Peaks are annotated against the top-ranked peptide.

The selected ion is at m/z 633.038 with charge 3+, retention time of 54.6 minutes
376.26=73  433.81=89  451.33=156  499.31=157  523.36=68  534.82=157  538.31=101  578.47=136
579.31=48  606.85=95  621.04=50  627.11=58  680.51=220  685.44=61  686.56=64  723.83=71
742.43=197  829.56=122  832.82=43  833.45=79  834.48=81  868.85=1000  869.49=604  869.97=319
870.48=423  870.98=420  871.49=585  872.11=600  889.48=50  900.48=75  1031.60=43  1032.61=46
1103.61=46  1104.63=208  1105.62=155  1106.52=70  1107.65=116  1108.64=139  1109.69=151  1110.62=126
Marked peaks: [(680.51, "b7^2"), (742.43, "y4"), (534.82, "b4^2"), (499.31, "b3^2"), (451.33, "y1"), (578.47, "b5^2"), (829.56, "y5"), (538.31, "y2"), (606.85, "b6^2"), (433.81, "b2^2"), (900.48, "y6"), (723.83, "b8^2"), (685.44, "y3"), (627.11, "p-H2O^3"), (1031.60, "y7")]
Suggested sequence: [+304.2071]-K[+304.2071]EMASGFSK[+304.2071] - 99%
Elemental formula: C66[13C]21H144N14[15N]6O23S | Bond coverage: 7 of 8 | Order taken from the database: K1-E2

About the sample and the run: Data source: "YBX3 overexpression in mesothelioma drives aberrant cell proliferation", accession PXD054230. The biological material was derived from Homo sapiens. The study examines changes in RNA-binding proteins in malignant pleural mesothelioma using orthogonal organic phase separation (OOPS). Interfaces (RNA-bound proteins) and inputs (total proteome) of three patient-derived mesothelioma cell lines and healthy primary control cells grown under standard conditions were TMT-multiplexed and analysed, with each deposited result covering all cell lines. Digestion was done with trypsin. Note that the data were acquired on Orbitrap Fusion Lumos with CID fragmentation. Fragment tolerance: 0.5 m/z.